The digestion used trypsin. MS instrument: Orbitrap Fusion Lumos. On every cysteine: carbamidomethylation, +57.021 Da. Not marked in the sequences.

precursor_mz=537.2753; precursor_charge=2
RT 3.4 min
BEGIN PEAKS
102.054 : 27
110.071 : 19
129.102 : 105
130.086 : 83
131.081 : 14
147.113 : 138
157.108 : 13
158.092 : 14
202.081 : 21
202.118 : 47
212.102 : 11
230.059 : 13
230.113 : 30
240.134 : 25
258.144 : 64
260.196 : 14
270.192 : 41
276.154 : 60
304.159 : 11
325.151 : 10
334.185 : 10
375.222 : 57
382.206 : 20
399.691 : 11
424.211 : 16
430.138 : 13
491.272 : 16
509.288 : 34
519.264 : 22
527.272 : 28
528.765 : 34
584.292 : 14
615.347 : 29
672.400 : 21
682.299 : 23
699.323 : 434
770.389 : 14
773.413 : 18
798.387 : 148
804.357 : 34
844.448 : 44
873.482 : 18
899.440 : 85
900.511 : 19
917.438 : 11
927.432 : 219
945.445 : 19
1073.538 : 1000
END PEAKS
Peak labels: 147.113 -> y1 | 276.154 -> y2 | 375.222 -> y3 | 804.357 -> y7 | 917.438 -> y8 | 270.192 -> b2 | 527.272 -> b4 | 584.292 -> b5 | 699.323 -> b6 | 798.387 -> b7 | 927.432 -> b8 | 129.102 -> y1-H2O | 130.086 -> y1-NH3 | 258.144 -> y2-H2O | 682.299 -> b6-NH3 | 899.440 -> a8 | 528.765 -> prec-NH3(2+) | 1073.538 -> prec | 430.138 -> internal PCGD | 102.054 -> immonium E
Call: RLPCGDVEK (prob. 99%)
Precursor error: +2.3 ppm
Share of listed intensity explained: 83%
Bond coverage: 7 of 8
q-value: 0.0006
Order not shown by the fragments: P3-C4